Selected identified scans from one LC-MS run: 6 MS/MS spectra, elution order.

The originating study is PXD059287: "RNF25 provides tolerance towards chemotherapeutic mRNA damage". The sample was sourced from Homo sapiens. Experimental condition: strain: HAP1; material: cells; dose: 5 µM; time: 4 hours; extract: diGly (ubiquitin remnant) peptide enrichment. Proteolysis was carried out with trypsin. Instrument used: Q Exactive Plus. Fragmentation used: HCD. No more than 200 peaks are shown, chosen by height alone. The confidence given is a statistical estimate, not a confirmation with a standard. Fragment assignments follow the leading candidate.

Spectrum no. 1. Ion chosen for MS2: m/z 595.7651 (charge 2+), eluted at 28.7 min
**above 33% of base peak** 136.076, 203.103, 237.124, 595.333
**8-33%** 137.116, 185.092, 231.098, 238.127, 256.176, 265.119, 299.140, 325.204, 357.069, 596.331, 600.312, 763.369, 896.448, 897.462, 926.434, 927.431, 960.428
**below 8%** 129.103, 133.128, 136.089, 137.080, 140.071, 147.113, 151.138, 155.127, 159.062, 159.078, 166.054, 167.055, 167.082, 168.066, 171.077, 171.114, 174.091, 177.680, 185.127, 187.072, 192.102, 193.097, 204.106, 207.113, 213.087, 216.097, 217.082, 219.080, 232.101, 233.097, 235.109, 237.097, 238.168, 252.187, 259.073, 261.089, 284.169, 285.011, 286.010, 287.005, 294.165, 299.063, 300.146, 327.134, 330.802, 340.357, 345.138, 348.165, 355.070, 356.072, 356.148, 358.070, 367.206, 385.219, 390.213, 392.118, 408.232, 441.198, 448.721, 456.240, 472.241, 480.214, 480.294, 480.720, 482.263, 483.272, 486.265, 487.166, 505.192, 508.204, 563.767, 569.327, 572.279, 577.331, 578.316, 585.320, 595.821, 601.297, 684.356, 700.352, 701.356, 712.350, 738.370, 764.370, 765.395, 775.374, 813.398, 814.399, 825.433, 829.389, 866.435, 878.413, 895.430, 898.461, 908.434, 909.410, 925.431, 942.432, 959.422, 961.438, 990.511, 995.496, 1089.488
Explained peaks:
* 151.14 = y1 +K[Label:2H(4)]
* 238.17 = y2 +S
* 325.20 = y3 +S
* 456.24 = y4 +M
* 569.33 = y5 +L
* 684.36 = y6 +D
* 813.40 = y7 +E
* 960.43 = y8 +M[Oxidation]
* 480.72 = y8^2+
* 1089.49 = y9 +E
* 231.10 = b2 +TE
* 133.13 = y1-18
* 942.43 = y8-18
* 448.72 = y8-64^2+
* 213.09 = b2-18
* 203.10 = a2
* 563.77 = precursor-64^2+
* 204.11 = a2 13C
* 232.10 = b2 13C
* 814.40 = y7 13C
* 961.44 = y8 13C
Possible peptides:
- TEM[Oxidation]EDLMSSK[Label:2H(4)] [probable, 85%]
- TEMEDLM[Oxidation]SSK[Label:2H(4)] [outside chance, 15%]
Theoretical neutral mass: 1189.5144 Da
Intensity explained: 22%
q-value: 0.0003
Protein's organism: Homo sapiens

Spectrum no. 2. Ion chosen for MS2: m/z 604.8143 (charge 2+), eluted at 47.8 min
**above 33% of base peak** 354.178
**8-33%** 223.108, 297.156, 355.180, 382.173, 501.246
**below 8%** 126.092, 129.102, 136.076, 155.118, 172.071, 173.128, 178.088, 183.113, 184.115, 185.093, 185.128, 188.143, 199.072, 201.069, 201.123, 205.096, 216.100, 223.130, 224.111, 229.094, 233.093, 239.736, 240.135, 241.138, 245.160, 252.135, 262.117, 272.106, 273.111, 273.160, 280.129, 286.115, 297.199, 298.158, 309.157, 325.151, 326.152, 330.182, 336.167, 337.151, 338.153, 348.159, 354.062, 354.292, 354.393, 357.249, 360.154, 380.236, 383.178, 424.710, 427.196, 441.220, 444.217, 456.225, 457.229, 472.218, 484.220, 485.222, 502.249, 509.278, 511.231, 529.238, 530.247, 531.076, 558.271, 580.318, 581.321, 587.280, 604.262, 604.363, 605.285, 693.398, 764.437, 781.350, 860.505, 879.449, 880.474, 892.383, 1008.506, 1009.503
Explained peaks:
* 380.24 = y3 +AQR[Label:13C(6)]
* 509.28 = y4 +E
* 580.32 = y5 +A
* 693.40 = y6 +L
* 764.44 = y7 +A
* 1008.51 = y9 +ED
* 201.12 = b2 +SL
* 183.11 = b2-18
* 173.13 = a2
* 184.12 = b2-18 13C
* 581.32 = y5 13C
* 1009.50 = y9 13C
Possible peptides:
- SLEDALAEAQR[Label:13C(6)] [probable, 90%]
Theoretical neutral mass: 1207.6140 Da
Intensity explained: 7%
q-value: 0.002
Protein's organism: Homo sapiens

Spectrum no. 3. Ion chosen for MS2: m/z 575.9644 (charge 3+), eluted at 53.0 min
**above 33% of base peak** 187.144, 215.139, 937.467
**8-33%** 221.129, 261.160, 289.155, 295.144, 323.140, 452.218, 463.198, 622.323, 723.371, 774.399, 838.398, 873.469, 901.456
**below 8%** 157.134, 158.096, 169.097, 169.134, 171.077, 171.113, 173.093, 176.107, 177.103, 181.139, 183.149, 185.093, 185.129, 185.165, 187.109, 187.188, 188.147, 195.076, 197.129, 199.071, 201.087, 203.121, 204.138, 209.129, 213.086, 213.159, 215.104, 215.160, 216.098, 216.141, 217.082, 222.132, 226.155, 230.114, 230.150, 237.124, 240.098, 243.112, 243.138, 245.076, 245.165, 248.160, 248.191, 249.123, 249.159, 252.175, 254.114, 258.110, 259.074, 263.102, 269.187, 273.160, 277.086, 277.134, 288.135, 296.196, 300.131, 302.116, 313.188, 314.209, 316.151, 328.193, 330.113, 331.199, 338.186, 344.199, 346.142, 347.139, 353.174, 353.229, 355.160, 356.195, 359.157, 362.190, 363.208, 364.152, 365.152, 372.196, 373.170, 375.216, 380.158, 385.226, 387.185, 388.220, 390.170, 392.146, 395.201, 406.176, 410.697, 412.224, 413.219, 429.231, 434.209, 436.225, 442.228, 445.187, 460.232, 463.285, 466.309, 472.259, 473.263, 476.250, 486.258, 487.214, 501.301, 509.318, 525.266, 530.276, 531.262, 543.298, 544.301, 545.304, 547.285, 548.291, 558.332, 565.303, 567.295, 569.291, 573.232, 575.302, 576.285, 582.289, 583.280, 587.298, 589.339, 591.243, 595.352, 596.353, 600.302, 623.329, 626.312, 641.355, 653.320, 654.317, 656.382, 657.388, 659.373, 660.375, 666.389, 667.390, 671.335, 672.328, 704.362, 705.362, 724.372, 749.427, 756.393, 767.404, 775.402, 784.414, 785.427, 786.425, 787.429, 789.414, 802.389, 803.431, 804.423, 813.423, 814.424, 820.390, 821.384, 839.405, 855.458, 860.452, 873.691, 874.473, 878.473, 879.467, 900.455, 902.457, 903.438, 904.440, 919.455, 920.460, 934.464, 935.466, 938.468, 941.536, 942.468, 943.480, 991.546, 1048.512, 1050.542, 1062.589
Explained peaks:
* 181.14 = y1 +R[Label:13C(6)]
* 252.18 = y2 +A
* 353.23 = y3 +T
* 466.31 = y4 +L
* 595.35 = y5 +E
* 666.39 = y6 +A
* 813.42 = y7 +M[Oxidation]
* 942.47 = y8 +E
* 230.11 = b2 +TQ
* 359.16 = b3 +E
* 487.21 = b4 +Q
* 600.30 = b5 +L
* 671.34 = b6 +A
* 784.41 = b7 +L
* 749.43 = y7-64
* 878.47 = y8-64
* 991.55 = y9-64
* 1062.59 = y10-64
* 213.09 = b2-17
* 582.29 = b5-18
* 583.28 = b5-17
* 653.32 = b6-18
* 596.35 = y5 13C
* 667.39 = y6 13C
* 814.42 = y7 13C
Possible peptides:
- TQEQLALEM[Oxidation]AELTAR[Label:13C(6)] [probable, 90%]
Theoretical neutral mass: 1724.8710 Da
Intensity explained: 7%
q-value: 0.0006
Protein's organism: Homo sapiens

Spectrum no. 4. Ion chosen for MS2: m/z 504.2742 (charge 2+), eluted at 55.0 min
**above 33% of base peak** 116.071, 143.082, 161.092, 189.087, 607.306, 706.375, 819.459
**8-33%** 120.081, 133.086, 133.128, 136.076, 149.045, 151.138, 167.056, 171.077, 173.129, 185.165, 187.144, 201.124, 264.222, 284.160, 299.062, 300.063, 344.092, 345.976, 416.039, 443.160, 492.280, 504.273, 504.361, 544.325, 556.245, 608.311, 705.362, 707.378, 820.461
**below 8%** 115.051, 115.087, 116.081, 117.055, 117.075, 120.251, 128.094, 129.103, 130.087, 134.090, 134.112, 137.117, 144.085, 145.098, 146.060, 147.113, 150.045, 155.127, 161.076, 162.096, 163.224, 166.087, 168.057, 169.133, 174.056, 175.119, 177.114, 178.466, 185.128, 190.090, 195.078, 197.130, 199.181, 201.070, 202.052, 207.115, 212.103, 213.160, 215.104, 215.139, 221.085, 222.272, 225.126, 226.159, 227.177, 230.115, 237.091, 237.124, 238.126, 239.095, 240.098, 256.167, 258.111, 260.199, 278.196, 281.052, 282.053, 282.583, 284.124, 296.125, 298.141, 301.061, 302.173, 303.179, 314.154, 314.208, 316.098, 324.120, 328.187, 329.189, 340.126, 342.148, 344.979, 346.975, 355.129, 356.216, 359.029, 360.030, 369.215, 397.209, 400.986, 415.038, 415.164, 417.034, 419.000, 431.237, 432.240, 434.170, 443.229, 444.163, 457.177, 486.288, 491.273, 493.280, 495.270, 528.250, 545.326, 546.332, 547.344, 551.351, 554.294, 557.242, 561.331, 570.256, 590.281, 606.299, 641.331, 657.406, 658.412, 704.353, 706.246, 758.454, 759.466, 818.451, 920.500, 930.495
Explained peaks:
* 151.14 = y1 +K[+4.0251]
* 264.22 = y2 +L
* 492.28 = y3 +C[+125.0477]
* 607.31 = y4 +D
* 706.38 = y5 +V
* 819.46 = y6 +I
* 920.50 = y7 +T
* 189.09 = b2 +ST
* 302.17 = b3 +I
* 133.13 = y1-18
* 134.11 = y1-17
* 590.28 = y4-17
* 171.08 = b2-18
* 284.16 = b3-18
* 161.09 = a2
* 495.27 = precursor-18^2+
* 504.27 = precursor^2+
* 185.17 = int IV-28
* 187.14 = int TI-28
* 197.13 = int TI-18
* 213.16 = int IV
* 215.10 = int VD
* 215.14 = int TI
* 314.15 = int C[+125.0477]L-28
* 314.21 = int TIV
* 316.10 = int DC[+125.0477]-28
* 328.19 = int IVD
* 342.15 = int C[+125.0477]L
* 344.09 = int DC[+125.0477]
* 443.16 = int VDC[+125.0477]
* 457.18 = int DC[+125.0477]L
* 556.25 = int IVDC[+125.0477]
* 162.10 = a2 13C
* 190.09 = b2 13C
* 329.19 = int IVD 13C
* 444.16 = int VDC[+125.0477] 13C
* 493.28 = y3 13C
* 608.31 = y4 13C
* 707.38 = y5 13C
* 820.46 = y6 13C
Possible peptides:
- STIVDC[+125.0477]LK[+4.0251] [probable, 90%]
Protein's organism: Homo sapiens

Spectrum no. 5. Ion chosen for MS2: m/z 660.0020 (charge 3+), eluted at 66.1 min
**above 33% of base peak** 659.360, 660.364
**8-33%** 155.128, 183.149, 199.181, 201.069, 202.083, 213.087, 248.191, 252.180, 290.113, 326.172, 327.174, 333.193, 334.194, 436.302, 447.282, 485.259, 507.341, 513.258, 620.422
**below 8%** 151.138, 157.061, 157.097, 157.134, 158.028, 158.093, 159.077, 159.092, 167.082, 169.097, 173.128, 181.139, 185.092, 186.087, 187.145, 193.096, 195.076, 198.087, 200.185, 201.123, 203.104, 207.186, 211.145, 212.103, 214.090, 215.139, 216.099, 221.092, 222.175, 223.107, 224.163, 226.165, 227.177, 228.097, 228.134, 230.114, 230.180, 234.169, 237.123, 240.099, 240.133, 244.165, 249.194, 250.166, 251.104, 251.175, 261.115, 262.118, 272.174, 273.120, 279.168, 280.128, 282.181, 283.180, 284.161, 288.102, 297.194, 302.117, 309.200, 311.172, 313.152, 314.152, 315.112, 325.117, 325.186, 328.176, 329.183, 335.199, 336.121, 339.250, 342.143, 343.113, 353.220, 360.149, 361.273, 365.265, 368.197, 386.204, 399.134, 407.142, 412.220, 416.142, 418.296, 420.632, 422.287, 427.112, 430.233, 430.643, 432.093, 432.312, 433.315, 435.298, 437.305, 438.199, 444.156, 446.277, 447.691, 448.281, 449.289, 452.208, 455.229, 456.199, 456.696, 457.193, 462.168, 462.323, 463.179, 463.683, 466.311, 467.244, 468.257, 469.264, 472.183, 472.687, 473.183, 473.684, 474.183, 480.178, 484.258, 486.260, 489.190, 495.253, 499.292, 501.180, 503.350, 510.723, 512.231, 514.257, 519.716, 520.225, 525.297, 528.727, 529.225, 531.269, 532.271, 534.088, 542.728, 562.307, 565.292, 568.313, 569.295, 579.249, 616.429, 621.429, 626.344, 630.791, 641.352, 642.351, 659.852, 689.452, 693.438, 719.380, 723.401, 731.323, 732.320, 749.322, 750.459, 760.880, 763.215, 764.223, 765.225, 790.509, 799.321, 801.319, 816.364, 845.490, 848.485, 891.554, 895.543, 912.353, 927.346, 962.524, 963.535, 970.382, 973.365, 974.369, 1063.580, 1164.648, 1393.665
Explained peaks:
* 155.13 = y1 +K[+8.0142]
* 226.17 = y2 +A
* 339.25 = y3 +L
* 436.30 = y4 +P
* 507.34 = y5 +A
* 620.42 = y6 +L
* 848.49 = y7 +C[+125.0477]
* 962.52 = y8 +N
* 1063.58 = y9 +T
* 227.18 = b2 +II
* 499.29 = b5 +SNA
* 568.31 = b6-18
* 569.30 = b6-17
* 199.18 = a2
* 273.12 = int SNA
* 282.18 = int LAP
* 353.22 = int APLA
* 386.20 = int ISNA
* 444.16 = int TNC[+125.0477]
* 501.18 = int NASC[+125.0477]
* 200.19 = a2 13C
* 437.31 = y4 13C
* 621.43 = y6 13C
* 963.54 = y8 13C
Possible peptides:
- IISNASC[+125.0477]TTNC[+125.0477]LAPLAK[+8.0142] [probable, 90%]
Protein's organism: Homo sapiens

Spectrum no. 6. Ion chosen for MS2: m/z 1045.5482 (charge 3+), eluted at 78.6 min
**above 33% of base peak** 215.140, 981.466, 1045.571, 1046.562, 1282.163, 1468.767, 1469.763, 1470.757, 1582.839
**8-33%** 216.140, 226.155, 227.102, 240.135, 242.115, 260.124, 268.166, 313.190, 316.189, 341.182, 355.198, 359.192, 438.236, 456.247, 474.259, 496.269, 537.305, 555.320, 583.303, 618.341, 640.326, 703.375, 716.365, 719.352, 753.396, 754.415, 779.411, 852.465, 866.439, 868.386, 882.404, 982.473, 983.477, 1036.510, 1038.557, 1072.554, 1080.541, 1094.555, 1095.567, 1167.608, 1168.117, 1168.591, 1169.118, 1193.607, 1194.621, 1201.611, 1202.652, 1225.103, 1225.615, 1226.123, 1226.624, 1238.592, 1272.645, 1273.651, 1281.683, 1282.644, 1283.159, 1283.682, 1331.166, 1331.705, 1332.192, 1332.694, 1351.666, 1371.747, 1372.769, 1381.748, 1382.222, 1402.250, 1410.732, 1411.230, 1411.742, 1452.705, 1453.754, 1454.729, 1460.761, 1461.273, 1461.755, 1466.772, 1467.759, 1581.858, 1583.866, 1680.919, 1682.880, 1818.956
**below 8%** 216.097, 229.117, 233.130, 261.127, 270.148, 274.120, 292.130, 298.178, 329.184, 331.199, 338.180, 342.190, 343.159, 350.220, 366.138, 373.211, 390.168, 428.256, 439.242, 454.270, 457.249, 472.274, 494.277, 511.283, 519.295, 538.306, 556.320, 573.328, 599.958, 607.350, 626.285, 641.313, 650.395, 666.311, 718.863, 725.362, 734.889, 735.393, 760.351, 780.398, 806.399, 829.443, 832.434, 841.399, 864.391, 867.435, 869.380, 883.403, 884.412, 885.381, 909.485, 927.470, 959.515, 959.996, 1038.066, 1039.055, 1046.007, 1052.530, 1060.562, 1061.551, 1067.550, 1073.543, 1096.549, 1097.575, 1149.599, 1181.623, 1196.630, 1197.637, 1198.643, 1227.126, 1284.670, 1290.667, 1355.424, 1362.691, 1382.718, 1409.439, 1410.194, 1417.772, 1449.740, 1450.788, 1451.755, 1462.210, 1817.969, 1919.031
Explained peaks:
* 496.27 = y3 +C[+125.0477]IK[+8.0142]
* 583.30 = y4 +S
* 640.33 = y5 +G
* 1072.55 = y9
* 1201.61 = y10 +E
* 1272.65 = y11 +A
* 1468.77 = y13 +PV
* 734.89 = y13^2+
* 1581.86 = y14 +I
* 1680.92 = y15 +V
* 1817.97 = y16 +H
* 909.49 = y16^2+
* 1919.03 = y17 +T
* 1038.07 = y19^2+ +GV
* 1167.61 = y22^2+ +SGD
* 1225.10 = y23^2+ +D
* 1460.76 = y28^2+
* 215.14 = b2 +TL
* 316.19 = b3 +T
* 373.21 = b4 +G
* 474.26 = b5 +T
* 573.33 = b6 +V
* 1454.73 = b15
* 1060.56 = b22^2+
* 1451.76 = y13-17
* 298.18 = b3-18
* 355.20 = b4-18
* 456.25 = b5-18
* 555.32 = b6-18
* 718.86 = b15-18^2+
* 242.12 = int TGT-18
* 260.12 = int TGT
* 268.17 = int PVA
* 350.22 = int HVI
* 359.19 = int TGTV
* 216.14 = b2 13C
* 261.13 = int TGT 13C
* 457.25 = b5-18 13C
* 556.32 = b6-18 13C
* 735.39 = y13^2+ 13C
* 1168.12 = y22^2+ 13C
* 1225.62 = y23^2+ 13C
* 1226.12 = y23^2+ 13C2
* 1226.62 = y23^2+ 13C3
* 1273.65 = y11 13C
* 1461.27 = y28^2+ 13C
* 1469.76 = y13 13C
* 1470.76 = y13 13C2
Possible peptides:
- TLTGTVIDSGDGVTHVIPVAEGYVIGSC[+125.0477]IK[+8.0142] [probable, 90%]
Protein's organism: Homo sapiens